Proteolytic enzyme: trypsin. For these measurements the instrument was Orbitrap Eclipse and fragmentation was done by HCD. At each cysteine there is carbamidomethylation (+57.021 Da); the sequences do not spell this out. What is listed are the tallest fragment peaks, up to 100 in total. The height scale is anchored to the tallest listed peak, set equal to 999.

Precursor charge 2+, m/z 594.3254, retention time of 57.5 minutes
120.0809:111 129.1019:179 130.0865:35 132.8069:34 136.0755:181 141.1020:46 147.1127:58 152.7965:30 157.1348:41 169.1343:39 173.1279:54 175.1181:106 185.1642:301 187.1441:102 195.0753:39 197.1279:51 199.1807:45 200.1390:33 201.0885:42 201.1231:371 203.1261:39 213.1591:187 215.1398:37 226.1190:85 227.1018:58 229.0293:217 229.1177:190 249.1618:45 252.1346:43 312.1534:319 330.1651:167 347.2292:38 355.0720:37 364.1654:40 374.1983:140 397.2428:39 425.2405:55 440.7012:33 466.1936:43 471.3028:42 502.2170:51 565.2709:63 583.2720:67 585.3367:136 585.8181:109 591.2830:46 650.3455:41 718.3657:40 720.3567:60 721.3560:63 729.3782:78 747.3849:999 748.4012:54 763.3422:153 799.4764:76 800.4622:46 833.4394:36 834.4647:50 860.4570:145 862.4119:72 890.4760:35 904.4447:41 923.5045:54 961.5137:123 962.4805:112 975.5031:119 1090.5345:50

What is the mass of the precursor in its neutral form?
In daltons, 1186.636, from (m/z − 1.00728) × 2.

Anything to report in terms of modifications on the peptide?
Modifications to report: none.

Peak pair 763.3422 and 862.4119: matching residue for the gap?
Gap of 99.0697 observed, consistent with residue mass 99.0684 for valine (V).

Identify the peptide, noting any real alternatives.
LVLVGDVQCGK
Estimated confidence: high

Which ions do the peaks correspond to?
- 147.11: y1
- 364.17: y3
- 763.34: y7
- 862.41: y8
- 975.50: y9
- 213.16: b2
- 129.10: y1-H2O
- 130.09: y1-NH3
- 185.16: a2
- 585.82: precursor-NH3++

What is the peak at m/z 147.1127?
Assignment for m/z 147.1127: y1, i.e. the last residue (K), charge 1+.

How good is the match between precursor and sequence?
Expected m/z 594.3263; deviation -1.5 ppm.

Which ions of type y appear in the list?
y1, y3, y7, y8 and y9.